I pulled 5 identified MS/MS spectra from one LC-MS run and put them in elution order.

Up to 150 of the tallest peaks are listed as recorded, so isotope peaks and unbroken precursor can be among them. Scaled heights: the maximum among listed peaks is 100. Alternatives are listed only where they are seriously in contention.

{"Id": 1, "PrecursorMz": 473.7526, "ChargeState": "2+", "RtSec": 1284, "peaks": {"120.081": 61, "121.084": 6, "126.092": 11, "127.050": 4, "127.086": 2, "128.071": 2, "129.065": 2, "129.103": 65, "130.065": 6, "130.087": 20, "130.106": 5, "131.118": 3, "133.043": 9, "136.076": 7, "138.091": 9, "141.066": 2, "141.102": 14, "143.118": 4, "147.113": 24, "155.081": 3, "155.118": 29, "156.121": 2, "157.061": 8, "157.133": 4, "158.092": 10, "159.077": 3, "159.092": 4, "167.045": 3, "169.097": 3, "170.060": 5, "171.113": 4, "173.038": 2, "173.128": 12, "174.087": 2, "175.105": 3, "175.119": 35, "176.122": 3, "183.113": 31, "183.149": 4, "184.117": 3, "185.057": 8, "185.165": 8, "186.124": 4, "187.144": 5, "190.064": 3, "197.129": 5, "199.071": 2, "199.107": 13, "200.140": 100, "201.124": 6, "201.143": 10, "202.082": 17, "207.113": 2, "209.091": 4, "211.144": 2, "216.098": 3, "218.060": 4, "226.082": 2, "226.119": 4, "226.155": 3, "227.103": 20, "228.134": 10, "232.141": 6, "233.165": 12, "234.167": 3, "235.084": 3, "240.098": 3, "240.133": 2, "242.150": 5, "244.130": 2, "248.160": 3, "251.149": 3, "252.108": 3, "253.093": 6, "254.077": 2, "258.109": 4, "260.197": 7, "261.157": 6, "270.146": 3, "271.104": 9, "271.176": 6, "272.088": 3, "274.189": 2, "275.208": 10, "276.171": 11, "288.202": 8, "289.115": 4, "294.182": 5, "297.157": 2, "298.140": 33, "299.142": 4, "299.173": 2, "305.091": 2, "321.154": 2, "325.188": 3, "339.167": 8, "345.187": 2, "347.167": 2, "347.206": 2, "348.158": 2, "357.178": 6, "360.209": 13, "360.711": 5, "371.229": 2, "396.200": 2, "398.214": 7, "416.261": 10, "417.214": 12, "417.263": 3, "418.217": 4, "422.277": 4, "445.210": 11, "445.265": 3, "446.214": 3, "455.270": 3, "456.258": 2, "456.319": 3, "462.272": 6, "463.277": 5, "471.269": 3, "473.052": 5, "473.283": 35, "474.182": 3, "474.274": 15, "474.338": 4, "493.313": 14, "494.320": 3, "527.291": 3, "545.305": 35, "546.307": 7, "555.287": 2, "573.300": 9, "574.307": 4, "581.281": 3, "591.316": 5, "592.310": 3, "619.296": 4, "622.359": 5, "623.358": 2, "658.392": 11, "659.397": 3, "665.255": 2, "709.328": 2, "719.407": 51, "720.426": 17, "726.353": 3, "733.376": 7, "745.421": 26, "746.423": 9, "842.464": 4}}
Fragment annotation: 175.119 (y1), 288.202 (y2), 416.261 (y3), 545.305 (y4), 658.392 (y5), 745.421 (y6), 202.082 (b2), 289.115 (b3), 158.092 (y1-NH3), 271.176 (y2-NH3), 527.291 (y4-H2O), 185.057 (b2-NH3), 271.104 (b3-H2O), 272.088 (b3-NH3), 174.087 (a2), 176.122 (y1 13C), 417.263 (y3 13C), 546.307 (y4 13C), 659.397 (y5 13C), 746.423 (y6 13C)
Ranking: {"SNSIEQIR": 0.95}
Formula: C38H67N13O15
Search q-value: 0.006
Observed mass: 945.491 Da
Order taken from the database: S1-N2

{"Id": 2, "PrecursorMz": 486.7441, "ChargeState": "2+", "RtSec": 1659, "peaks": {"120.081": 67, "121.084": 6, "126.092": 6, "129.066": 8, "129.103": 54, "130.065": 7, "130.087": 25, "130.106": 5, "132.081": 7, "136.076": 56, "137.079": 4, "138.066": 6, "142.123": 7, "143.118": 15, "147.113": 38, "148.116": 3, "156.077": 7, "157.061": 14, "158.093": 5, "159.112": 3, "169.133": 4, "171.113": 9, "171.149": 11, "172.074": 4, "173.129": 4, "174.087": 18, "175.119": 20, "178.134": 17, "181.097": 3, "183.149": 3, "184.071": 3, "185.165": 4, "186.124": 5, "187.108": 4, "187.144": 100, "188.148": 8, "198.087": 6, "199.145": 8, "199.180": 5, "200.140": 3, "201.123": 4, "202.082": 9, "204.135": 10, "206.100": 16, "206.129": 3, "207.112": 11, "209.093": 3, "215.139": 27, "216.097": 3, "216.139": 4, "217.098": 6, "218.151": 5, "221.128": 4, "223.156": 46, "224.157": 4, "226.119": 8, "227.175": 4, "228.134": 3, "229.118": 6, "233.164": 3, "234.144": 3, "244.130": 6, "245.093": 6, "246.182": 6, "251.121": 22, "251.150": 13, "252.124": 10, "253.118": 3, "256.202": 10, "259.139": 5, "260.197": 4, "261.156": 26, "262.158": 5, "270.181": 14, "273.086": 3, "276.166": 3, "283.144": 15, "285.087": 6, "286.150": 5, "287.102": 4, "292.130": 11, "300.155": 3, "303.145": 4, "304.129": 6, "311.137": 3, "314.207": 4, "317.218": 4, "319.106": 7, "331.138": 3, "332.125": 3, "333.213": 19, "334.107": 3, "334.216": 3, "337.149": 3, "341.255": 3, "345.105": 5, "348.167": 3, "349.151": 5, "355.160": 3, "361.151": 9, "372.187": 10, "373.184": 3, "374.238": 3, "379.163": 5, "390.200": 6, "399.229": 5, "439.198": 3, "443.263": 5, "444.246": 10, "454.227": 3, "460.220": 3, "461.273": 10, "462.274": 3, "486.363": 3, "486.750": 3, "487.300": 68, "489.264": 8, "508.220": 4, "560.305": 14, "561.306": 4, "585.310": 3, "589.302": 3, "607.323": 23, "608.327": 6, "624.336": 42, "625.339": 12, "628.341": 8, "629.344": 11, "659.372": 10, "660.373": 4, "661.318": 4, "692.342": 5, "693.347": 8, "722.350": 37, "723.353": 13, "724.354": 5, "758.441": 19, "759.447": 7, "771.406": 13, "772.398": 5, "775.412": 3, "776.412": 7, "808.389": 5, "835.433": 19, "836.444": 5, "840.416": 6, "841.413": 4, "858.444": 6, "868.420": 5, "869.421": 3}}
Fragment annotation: 147.113 (y1), 246.182 (y2), 333.213 (y3), 461.273 (y4), 624.336 (y5), 771.406 (y6), 858.444 (y7), 202.082 (b2), 349.151 (b3), 129.103 (y1-H2O), 130.087 (y1-NH3), 443.263 (y4-H2O), 444.246 (y4-NH3), 184.071 (b2-H2O), 331.138 (b3-H2O), 332.125 (b3-NH3), 174.087 (a2), 361.151 (internal YQS-H2O), 379.163 (internal YQS), 439.198 (internal FYQ), 120.081 (imm(F)), 136.076 (imm(Y)), 121.084 (imm(F) 13C), 130.106 (y1-H2O 13C), 137.079 (imm(Y) 13C), 148.116 (y1 13C), 334.216 (y3 13C), 462.274 (y4 13C), 625.339 (y5 13C)
Ranking: {"NSFYQSVK": 0.99}
Formula: C44H65N11O14
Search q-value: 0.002
Observed mass: 971.474 Da
Order taken from the database: none

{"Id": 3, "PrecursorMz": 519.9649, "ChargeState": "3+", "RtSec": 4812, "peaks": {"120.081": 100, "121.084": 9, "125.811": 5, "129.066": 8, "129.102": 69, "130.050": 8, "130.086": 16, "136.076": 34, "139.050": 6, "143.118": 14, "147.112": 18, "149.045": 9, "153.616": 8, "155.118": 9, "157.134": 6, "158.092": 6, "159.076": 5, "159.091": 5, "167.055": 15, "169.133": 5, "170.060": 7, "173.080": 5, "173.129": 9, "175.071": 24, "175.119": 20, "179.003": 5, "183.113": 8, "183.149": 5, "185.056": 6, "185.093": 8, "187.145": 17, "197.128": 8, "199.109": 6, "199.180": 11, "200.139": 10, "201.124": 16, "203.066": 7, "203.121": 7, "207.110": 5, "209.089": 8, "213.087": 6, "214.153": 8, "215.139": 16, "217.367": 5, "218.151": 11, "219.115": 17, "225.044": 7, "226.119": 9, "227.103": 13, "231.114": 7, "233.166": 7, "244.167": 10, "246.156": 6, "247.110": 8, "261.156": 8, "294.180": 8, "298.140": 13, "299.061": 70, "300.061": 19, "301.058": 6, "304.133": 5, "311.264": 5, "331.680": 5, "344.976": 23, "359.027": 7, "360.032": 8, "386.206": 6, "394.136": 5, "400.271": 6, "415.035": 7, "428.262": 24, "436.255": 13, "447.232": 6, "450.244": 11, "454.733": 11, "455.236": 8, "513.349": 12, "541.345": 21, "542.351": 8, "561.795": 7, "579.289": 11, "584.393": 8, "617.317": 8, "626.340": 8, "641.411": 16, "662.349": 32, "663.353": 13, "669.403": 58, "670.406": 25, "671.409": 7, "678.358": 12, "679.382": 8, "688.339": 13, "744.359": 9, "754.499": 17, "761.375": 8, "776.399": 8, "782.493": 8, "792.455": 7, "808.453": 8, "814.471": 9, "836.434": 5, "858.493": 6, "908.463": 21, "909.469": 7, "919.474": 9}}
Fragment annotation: 147.112 (y1), 218.151 (y2), 183.113 (y3++), 436.255 (y4), 662.349 (y6), 331.680 (y6++), 776.399 (y7), 428.262 (b4), 541.345 (b5), 669.403 (b7), 782.493 (b8), 129.102 (y1-H2O), 130.086 (y1-NH3), 200.139 (y2-H2O), 201.124 (y2-NH3), 513.349 (a5), 641.411 (a7), 754.499 (a8), 298.140 (internal PEA), 120.081 (imm(F)), 121.084 (imm(F) 13C), 542.351 (b5 13C), 663.353 (y6 13C), 670.406 (b7 13C), 671.409 (b7 13C2)
Ranking: {"RLSAIAGINPEAFAK": 0.95}
Formula: C70H116N20O20
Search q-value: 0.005
Observed mass: 1556.873 Da
Order taken from the database: R1-A4, A6-G7, P10-E11

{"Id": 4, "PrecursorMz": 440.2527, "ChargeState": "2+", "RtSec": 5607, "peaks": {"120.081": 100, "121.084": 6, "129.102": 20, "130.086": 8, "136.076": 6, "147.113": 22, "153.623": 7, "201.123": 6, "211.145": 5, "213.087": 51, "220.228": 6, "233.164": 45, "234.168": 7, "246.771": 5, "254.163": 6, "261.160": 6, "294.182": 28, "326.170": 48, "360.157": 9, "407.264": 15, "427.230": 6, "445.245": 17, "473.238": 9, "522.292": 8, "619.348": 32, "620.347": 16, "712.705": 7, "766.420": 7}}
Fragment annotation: 147.113 (y1), 294.182 (y2), 407.264 (y3), 522.292 (y4), 619.348 (y5), 766.420 (y6), 261.160 (b2), 473.238 (b4), 129.102 (y1-H2O), 130.086 (y1-NH3), 233.164 (a2), 445.245 (a4), 213.087 (internal PD), 326.170 (internal PDL), 360.157 (internal FPD), 120.081 (imm(F)), 121.084 (imm(F) 13C), 234.168 (a2 13C), 620.347 (y5 13C)
Ranking: {"IFPDLFK": 0.95}
Formula: C45H66N8O10
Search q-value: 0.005
Observed mass: 878.491 Da
Order taken from the database: none

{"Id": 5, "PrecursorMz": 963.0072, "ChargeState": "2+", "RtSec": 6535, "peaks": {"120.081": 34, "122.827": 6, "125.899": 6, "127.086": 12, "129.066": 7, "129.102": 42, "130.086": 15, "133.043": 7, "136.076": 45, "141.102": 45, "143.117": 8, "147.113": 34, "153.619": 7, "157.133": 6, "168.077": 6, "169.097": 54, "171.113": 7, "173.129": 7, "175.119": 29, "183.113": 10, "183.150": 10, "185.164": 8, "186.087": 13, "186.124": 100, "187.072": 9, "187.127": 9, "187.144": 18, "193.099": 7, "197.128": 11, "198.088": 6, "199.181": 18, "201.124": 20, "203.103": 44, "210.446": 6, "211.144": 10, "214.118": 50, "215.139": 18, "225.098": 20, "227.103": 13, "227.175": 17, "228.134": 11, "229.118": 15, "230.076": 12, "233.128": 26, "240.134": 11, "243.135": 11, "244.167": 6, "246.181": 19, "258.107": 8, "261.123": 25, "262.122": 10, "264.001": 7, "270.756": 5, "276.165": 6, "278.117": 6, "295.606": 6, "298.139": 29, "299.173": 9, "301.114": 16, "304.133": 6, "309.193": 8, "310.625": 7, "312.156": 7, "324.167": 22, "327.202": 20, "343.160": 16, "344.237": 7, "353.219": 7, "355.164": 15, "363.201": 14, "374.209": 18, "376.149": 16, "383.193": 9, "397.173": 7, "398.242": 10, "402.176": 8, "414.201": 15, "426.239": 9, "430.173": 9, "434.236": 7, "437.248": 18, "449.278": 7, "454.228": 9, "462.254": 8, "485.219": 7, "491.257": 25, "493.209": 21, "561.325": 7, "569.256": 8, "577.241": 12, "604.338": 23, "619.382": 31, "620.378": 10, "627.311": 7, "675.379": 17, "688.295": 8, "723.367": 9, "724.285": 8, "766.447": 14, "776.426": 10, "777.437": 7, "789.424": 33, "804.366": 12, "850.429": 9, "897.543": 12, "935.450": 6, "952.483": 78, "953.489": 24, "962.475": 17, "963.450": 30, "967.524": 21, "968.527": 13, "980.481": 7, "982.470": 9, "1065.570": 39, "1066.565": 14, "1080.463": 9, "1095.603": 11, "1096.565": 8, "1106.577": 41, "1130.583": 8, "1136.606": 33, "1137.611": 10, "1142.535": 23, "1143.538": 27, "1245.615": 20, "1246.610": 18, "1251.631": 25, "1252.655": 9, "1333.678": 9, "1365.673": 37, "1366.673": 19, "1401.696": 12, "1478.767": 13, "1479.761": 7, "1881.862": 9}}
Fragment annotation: 147.113 (y1), 246.181 (y2), 619.382 (y5), 766.447 (y6), 967.524 (y8), 1130.583 (y9), 1245.615 (y10), 1401.696 (y12), 227.175 (b2), 129.102 (y1-H2O), 130.086 (y1-NH3), 1142.535 (b11-NH3), 199.181 (a2), 120.081 (imm(F)), 136.076 (imm(Y)), 968.527 (y8 13C), 1143.538 (b11-NH3 13C), 1246.610 (y10 13C)
Ranking: {"LLPAEGVDYSNFPYLVK": 0.95}
Formula: C92H137N19O26
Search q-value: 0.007
Observed mass: 1924.000 Da
Order taken from the database: P3-E5, G6-V7, S10-N11, P13-L15

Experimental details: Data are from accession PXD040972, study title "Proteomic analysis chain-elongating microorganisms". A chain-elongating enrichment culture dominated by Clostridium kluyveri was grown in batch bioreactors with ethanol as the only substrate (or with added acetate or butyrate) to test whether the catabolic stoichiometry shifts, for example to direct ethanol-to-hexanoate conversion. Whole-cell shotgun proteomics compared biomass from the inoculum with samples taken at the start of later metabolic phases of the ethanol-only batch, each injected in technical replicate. Cell pellets lysed by bead beating in TEAB/NaDOC/B-PER, TCA precipitation, reduction, alkylation, trypsin digestion, HLB SPE; nanoLC C18 (EASY-nLC 1200) with Q Exactive Plus Orbitrap, DDA top 10, label-free quantification. Protease: trypsin. Fragmentation: HCD.